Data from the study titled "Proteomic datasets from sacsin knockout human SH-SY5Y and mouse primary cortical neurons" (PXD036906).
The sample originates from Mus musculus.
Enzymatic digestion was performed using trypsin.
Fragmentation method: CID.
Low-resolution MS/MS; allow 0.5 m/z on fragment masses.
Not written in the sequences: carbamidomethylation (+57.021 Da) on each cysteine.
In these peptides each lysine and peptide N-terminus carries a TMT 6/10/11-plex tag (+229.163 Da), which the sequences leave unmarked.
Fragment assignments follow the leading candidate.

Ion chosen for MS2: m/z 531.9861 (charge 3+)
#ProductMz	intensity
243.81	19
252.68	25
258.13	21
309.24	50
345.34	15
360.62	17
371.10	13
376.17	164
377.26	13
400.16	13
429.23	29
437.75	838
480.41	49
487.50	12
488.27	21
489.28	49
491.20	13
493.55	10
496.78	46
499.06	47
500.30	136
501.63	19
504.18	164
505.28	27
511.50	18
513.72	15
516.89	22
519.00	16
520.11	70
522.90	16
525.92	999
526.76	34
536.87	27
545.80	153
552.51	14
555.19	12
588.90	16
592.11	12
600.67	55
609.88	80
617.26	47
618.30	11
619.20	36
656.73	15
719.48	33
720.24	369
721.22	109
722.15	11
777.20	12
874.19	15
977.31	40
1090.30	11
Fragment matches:
376.17,y1
504.18,y2
252.68,y2^2+
617.26,y3
309.24,y3^2+
437.75,y5^2+
619.20,b3
720.24,b4
977.31,b6
489.28,b6^2+
545.80,b7^2+
609.88,b8^2+
600.67,b8-18^2+
525.92,prec-18^3+
377.26,y1 13C
505.28,y2 13C
618.30,y3 13C
721.22,b4 13C
Assignment: YLLTPCLQK, 0.99
Modified residues: only the fixed ones
Elemental formula: C68[13C]8H126N14[15N]2O18S
Monoisotopic mass: 1592.9366 Da
Precursor error: -0.1 ppm
Intensity explained: 79%
Cleavages seen: 5 of 8
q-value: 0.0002
Protein match: Proteasome assembly chaperone 2 (Psmg2, Q9EST4)
Position in protein: 141-149
Organism: Mus musculus
Residues whose order the peaks leave open: Y1-L3, P5-C6